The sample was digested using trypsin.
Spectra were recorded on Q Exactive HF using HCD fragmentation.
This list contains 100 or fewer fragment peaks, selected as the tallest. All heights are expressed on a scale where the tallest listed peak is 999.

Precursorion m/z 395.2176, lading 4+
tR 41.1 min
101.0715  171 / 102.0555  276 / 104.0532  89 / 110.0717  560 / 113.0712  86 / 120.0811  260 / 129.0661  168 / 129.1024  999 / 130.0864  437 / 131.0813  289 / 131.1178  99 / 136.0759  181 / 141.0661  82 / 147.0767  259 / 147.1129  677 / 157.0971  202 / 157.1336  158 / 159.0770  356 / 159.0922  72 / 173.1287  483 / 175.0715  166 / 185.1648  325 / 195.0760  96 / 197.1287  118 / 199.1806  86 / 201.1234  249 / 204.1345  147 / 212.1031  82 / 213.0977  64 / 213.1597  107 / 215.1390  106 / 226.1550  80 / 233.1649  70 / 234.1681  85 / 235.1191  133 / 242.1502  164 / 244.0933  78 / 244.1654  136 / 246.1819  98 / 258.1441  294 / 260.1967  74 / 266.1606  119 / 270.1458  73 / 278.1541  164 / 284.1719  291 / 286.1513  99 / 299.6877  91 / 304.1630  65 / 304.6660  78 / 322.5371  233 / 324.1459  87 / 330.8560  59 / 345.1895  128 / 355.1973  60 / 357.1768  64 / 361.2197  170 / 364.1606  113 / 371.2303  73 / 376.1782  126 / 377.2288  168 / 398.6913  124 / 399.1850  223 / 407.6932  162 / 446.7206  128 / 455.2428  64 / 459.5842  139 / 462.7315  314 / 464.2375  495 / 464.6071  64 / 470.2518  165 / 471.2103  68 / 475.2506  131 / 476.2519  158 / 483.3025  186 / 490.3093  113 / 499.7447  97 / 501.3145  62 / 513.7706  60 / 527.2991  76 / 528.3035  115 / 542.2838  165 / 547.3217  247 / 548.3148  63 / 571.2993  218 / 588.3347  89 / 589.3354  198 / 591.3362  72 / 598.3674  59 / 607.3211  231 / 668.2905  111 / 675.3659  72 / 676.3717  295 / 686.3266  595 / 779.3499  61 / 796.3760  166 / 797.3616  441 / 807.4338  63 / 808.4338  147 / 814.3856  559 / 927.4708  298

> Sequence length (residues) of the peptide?
It contains 14 residues.

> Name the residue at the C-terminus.
Lysine (K).

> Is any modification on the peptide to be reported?
None to report.

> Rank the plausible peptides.
NPNASEPKHLLVMK
ID confidence: 99%

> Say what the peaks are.
147.1129 y1, 278.1541 y2, 490.3093 y4, 483.3025 y8^2, 322.5371 y8^3, 591.3362 y10^2, 212.1031 b2, 129.1024 y1-H2O, 130.0864 y1-NH3, 675.3659 y12-NH3^2, 195.0760 b2-NH3, 102.0555 immonium E, 104.0532 immonium M, 110.0717 immonium H
Probable second peptide in the scan: TGVIQDTWHK, 3+, precursor 395.54. Ions: 159.0770 b2, 258.1441 b3, 284.1719 y2, 371.2303 b4, 470.2518 y3, 571.2993 y4, 686.3266 y5, 814.3856 y6, 927.4708 y7